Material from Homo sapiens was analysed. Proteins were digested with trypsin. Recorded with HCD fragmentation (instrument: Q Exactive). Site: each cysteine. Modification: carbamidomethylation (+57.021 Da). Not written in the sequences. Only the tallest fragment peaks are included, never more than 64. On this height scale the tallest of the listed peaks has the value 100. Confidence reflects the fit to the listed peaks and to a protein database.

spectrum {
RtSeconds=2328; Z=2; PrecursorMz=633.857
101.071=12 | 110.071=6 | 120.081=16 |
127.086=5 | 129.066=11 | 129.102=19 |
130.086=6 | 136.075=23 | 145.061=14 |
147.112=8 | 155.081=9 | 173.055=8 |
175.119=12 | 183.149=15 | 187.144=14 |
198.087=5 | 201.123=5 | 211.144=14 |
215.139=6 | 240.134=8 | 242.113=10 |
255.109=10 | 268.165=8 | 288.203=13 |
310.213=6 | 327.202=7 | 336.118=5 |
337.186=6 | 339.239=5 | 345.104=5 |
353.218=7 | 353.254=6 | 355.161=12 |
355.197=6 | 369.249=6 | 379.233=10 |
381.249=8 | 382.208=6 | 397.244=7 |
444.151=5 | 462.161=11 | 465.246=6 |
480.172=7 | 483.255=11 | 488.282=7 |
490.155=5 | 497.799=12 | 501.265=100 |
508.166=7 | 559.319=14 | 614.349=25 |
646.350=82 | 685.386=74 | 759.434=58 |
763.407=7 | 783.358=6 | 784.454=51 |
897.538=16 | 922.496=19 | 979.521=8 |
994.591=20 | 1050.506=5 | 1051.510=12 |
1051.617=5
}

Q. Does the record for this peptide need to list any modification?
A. No, none to report.

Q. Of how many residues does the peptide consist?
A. It contains 14 residues.

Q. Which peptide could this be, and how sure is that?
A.
1) GASGPLVALPGAEK 99%

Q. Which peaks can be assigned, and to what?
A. 101.07 is a(2); 129.07 is b(2); 129.10 is y(1)-H2O; 130.09 is y(1)-NH3; 147.11 is y(1); 198.09 is b(3)-H2O; 242.11 is SGP internal; 255.11 is b(4)-H2O; 268.17 is GPL internal; 310.21 is PLV internal; 355.16 is PGAE internal; 355.20 is SGPL internal; 381.25 is PLVA internal; 465.25 is b(6)-H2O; 483.26 is b(6); 497.80 is y(10)(2+); 501.27 is y(5); 614.35 is y(6); 685.39 is y(7); 784.45 is y(8); 897.54 is y(9); 994.59 is y(10); 1051.62 is y(11)

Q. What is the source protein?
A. Synaptopodin-2 (SYNPO2, Q9UMS6), residues 210 to 223.

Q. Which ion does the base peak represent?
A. The peak at m/z 501.265 comes from y(5), that is, the last 5 residues (PGAEK), charge 1+.

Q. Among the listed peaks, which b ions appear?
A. b2 and b6.

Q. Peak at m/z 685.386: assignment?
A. Peak at m/z 685.386, assigned y(7): the last 7 residues (ALPGAEK), charge 1+.